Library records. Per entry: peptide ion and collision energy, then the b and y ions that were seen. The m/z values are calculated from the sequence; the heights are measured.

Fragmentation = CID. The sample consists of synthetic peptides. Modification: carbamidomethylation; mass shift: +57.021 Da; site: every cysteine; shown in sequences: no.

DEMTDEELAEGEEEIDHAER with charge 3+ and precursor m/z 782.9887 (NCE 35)
245.077	8	b2
256.632	1	y4^2
304.162	1	y2
314.146	2	y5^2
370.688	1	y6^2
375.199	1	y3
376.117	3	b3
435.209	1	y7^2
477.165	4	b4
512.258	2	y4
564.252	1	y9^2
592.763	7	y10^2
627.284	1	y5
657.284	10	y11^2
692.802	17	y12^2
721.234	5	b6
740.369	4	y6
749.344	17	y13^2
813.866	17	y14^2
850.277	3	b7
869.411	2	y7
878.387	17	y15^2
935.901	43	y16^2
963.361	2	b8
986.424	90	y17^2
986.884	90	b17^2
998.454	1	y8
1022.402	1	b18^2
1034.398	4	b9
1051.945	100	y18^2
1086.923	1	b19^2
1116.466	1	y19^2
1127.496	1	y9
1163.441	2	b10
1184.518	1	y10
1220.462	1	b11
1313.560	1	y11
1478.547	1	b13
1497.682	1	y13
1607.590	1	b14

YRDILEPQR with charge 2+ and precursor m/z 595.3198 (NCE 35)
175.119	6	y1
265.140	1	y4^2
303.178	13	y2
320.172	9	b2
400.230	77	y3
435.199	16	b3
444.235	1	b7^2
508.264	1	b8^2
513.788	3	y8^2
529.273	8	y4
548.283	4	b4
642.357	11	y5
661.367	12	b5
755.441	26	y6
790.409	100	b6
870.468	31	y7
887.462	1	b7
1015.521	18	b8

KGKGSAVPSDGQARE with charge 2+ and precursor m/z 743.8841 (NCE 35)
304.162	1	y2
314.219	1	b3
363.219	1	b8^2
371.240	1	b4
375.199	1	y3
381.672	1	y7^2
430.199	1	y8^2
458.272	1	b5
464.248	1	b10^2
503.257	2	y4
515.252	1	y10^2
529.309	67	b6
558.768	1	y11^2
560.279	1	y5
587.278	1	y12^2
592.307	2	b13^2
628.378	1	b7
651.326	1	y13^2
670.357	100	b14^2
675.306	7	y6
679.837	1	y14^2
725.430	36	b8
762.338	12	y7
812.462	12	b9
859.390	1	y8
927.489	1	b10
958.459	57	y9
984.511	1	b11
1029.496	1	y10
1112.569	1	b12
1116.528	1	y11
1173.549	1	y12
1183.607	1	b13
1301.644	1	y13
1339.708	1	b14
1358.666	1	y14

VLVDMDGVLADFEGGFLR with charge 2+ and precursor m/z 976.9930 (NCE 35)
288.203	2	y2
312.228	2	b3
427.255	2	b4
435.271	5	y3
492.293	1	y4
506.248	2	y9^2
549.314	37	y5
558.296	6	b5
612.325	5	y11^2
640.835	2	y12^2
673.323	17	b6
678.357	18	y6
698.349	1	y13^2
730.344	13	b7
821.383	12	y15^2
825.425	39	y7
829.412	52	b8
870.917	25	y16^2
927.459	2	y17^2
940.452	85	y8
942.496	63	b9
1011.489	100	y9
1013.534	48	b10
1124.573	97	y10
1128.561	23	b11
1223.642	11	y11
1275.629	8	b12
1280.663	27	y12
1395.690	25	y13
1404.672	16	b13
1526.731	9	y14
1641.758	11	y15
1665.783	3	b16
1778.867	6	b17

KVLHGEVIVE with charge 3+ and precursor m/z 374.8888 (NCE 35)
114.589	1	b2^2
148.060	34	y1
171.131	1	b3^2
228.171	2	b2
239.660	1	b4^2
247.129	7	y2
268.171	1	b5^2
341.255	1	b3
360.213	2	y3
382.227	1	b7^2
391.706	1	y7^2
438.769	42	b8^2
448.248	1	y8^2
459.281	5	y4
478.314	1	b4
488.303	100	b9^2
535.335	1	b5
645.345	1	y6
664.378	1	b6
763.446	1	b7
876.530	1	b8

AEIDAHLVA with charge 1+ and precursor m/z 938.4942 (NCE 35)
302.207	1	y3
314.171	1	b3
429.198	1	b4
439.266	3	y4
500.235	1	b5
510.303	3	y5
625.330	2	y6
637.294	24	b6
738.414	4	y7
750.378	83	b7
849.446	100	b8
867.457	1	y8

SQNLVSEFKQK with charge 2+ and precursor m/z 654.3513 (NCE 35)
216.098	18	b2
275.171	6	y2
330.141	19	b3
340.192	1	y5^2
403.266	7	y3
433.243	1	y7^2
443.225	21	b4
489.785	2	y8^2
517.269	1	b9^2
542.293	13	b5
546.806	33	y9^2
550.335	22	y4
581.299	1	b10^2
610.835	3	y10^2
629.325	2	b6
679.377	10	y5
758.368	5	b7
766.409	100	y6
865.478	74	y7
905.436	5	b8
978.562	20	y8
1033.531	4	b9
1092.605	31	y9
1161.590	14	b10

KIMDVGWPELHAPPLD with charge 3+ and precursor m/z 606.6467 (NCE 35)
187.117	1	b3^2
242.186	1	b2
247.129	3	y2
294.165	1	b5^2
325.169	1	y6^2
344.182	2	y3
373.227	2	b3
381.711	1	y7^2
415.715	12	b7^2
441.234	6	y4
446.232	1	y8^2
464.241	1	b8^2
488.254	2	b4
494.759	30	y9^2
512.271	4	y5
528.763	1	b9^2
585.305	3	b10^2
587.322	5	b5
616.309	1	y11^2
644.344	13	b6
649.330	1	y6
653.834	3	b11^2
665.843	1	y12^2
689.353	11	b12^2
723.357	1	y13^2
737.879	19	b13^2
762.414	1	y7
786.406	7	b14^2
788.877	1	y14^2
830.423	18	b7
842.948	100	b15^2
845.419	3	y15^2
891.457	1	y8
927.476	1	b8
988.510	11	y9
1056.518	1	b9
1169.602	1	b10
1174.589	1	y10
1330.679	1	y12
1377.698	1	b12

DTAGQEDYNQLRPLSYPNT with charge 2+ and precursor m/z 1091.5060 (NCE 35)
331.161	14	y3
345.140	1	b4
473.199	1	b5
494.225	10	y4
581.257	3	y5
602.242	3	b6
694.341	1	y6
696.313	1	b12^2
717.269	3	b7
733.375	1	y12^2
791.393	72	y7
801.381	1	b14^2
844.897	3	b15^2
855.410	1	y14^2
880.332	6	b8
919.439	2	y15^2
926.429	12	b16^2
947.495	53	y8
947.950	53	y16^2
974.955	7	b17^2
983.469	7	y17^2
994.375	4	b9
1031.977	27	b18^2
1033.993	6	y18^2
1060.579	24	y9
1122.433	7	b10
1188.637	7	y10
1235.517	22	b11
1302.680	12	y11
1391.619	100	b12
1465.743	6	y12
1488.671	1	b13
1580.770	8	y13
1601.755	21	b14
1688.787	19	b15
1709.813	3	y14
1837.871	1	y15
1851.851	63	b16
1894.893	1	y16

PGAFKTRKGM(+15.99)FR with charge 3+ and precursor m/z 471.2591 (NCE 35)
155.081	7	b2
175.119	4	y1
226.119	10	b3
235.115	1	y3^2
251.145	1	b5^2
263.626	1	y4^2
322.187	2	y2
327.673	1	y5^2
373.187	5	b4
379.719	4	b7^2
405.724	2	y6^2
456.248	27	y7^2
501.282	3	b5
520.295	27	y8^2
526.244	2	y4
545.795	1	b10^2
593.829	30	y9^2
602.330	1	b6
619.329	6	b11^2
629.348	38	y10^2
654.339	5	y5
657.859	100	y11^2
758.431	1	b7
810.440	1	y6
886.526	1	b8
943.547	1	b9
1186.651	1	y9

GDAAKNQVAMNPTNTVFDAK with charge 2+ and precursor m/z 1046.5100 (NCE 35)
315.130	2	b4
333.177	3	y3
443.225	3	b5
480.245	14	y4
557.268	6	b6
579.314	6	y5
599.288	1	b12^2
619.298	1	y11^2
680.361	9	y6
685.326	8	b7
704.350	1	y13^2
757.357	3	b15^2
768.380	2	y14^2
784.395	26	b8
794.404	9	y7
806.891	2	b16^2
825.401	1	y15^2
855.432	18	b9
880.425	5	b17^2
889.449	28	y16^2
895.452	5	y8
924.967	9	y17^2
937.939	18	b18^2
960.486	100	y18^2
973.457	7	b19^2
986.472	33	b10
992.505	99	y9
1017.999	13	y19^2
1100.515	45	b11
1106.548	62	y10
1197.568	1	b12
1237.588	44	y11
1298.616	5	b13
1308.625	83	y12
1407.694	28	y13
1412.659	6	b14
1513.706	4	b15
1535.752	10	y14
1612.775	13	b16
1649.795	29	y15
1759.843	6	b17
1777.890	2	y16
1848.927	1	y17
1874.870	25	b18
1945.907	1	b19